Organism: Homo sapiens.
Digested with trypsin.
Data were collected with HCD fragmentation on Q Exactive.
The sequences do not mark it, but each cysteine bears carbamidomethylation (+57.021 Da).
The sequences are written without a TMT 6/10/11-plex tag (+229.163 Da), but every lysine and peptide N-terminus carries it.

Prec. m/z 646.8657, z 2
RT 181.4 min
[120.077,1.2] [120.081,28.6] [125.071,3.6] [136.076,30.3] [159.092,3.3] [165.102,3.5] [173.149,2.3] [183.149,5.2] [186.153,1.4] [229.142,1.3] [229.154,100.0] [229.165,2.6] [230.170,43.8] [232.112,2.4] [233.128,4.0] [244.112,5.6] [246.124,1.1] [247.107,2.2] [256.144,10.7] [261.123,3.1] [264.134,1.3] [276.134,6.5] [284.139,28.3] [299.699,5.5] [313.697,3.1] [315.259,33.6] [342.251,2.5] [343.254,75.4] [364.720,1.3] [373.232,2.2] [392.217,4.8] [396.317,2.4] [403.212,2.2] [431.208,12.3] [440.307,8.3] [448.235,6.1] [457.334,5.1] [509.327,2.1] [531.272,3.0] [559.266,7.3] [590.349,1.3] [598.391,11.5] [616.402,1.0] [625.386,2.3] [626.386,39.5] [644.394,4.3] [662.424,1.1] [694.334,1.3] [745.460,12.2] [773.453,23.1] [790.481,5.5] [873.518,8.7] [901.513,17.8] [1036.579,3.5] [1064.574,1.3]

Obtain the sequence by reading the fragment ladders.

In neutral form, the 2+ precursor at m/z 646.8657 has a mass of 1291.717 Da.

b series, N-terminal end first, starting from the mass of a proton (1.007):
b1 343.254: +342.247 = L/I with the terminal +229.16
b2 440.307: +97.053 = P
b3 626.386: +186.079 = W
b4 773.453: +147.067 = F
b5 901.513: +128.060 = Q
b6 1064.574: +163.061 = Y
Step from the last b ion to MH+ less water: 210.14 = possibly L/I + P

Reading, N- to C-terminus: LPWFQY[210.14] (unresolved stretches are given as masses). Each L may be isoleucine.

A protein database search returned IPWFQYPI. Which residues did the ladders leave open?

PI weighs 210.137, for the gap of 210.14.
The peptide's calculated mass is 1291.717 Da.

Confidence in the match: 98%
Peak assignments:
* 120.081 = immonium F
* 136.076 = immonium Y
* 159.092 = immonium W
* 229.154 = y2
* 230.170 = intact tag
* 233.128 = int. YP-CO
* 256.144 = int. PW-CO
* 261.123 = int. YP
* 276.134 = int. FQ
* 284.139 = int. PW
* 315.259 = a1
* 343.254 = b1
* 392.217 = y3
* 431.208 = int. PWF
* 440.307 = b2
* 559.266 = int. PWFQ
* 598.391 = a3
* 626.386 = b3
* 745.460 = a4
* 773.453 = b4
* 873.518 = a5
* 901.513 = b5
* 1036.579 = a6
* 1064.574 = b6